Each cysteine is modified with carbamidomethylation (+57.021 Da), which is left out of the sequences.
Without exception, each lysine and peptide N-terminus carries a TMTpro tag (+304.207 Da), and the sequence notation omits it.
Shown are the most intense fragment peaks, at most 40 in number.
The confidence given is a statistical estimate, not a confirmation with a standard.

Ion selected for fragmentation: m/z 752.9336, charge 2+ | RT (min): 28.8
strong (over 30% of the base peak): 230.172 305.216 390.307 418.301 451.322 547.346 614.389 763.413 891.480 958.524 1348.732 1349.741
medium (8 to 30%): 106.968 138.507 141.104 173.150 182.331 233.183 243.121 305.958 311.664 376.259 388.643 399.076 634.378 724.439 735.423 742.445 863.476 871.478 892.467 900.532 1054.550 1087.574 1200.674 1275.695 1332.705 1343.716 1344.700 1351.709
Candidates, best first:
#1 IESEQYK: 99%
Monoisotopic mass: 1503.8430 Da
Error: +6.4 ppm
Protein: Arf-GAP with GTPase, ANK repeat and PH domain-containing protein 2 (Agap2, Q3UHD9)
Position in protein: 431-437
Species: Mus musculus
Measured neutral mass: 1503.853 Da
Identified fragments: 451.322: y1, 614.389: y2, 742.445: y3, 871.478: y4, 958.524: y5, 1087.574: y6, 418.301: b1, 547.346: b2, 634.378: b3, 763.413: b4, 891.480: b5, 1054.550: b6, 724.439: y3-H2O, 390.307: a1, 735.423: a4, 305.216: tag ion

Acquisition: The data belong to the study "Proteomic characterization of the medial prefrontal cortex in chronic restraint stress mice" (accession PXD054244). Sample organism: Mus musculus. Conditions of this sample: material: medial prefrontal cortex. For digestion, trypsin was used. Acquired on Orbitrap Fusion Lumos.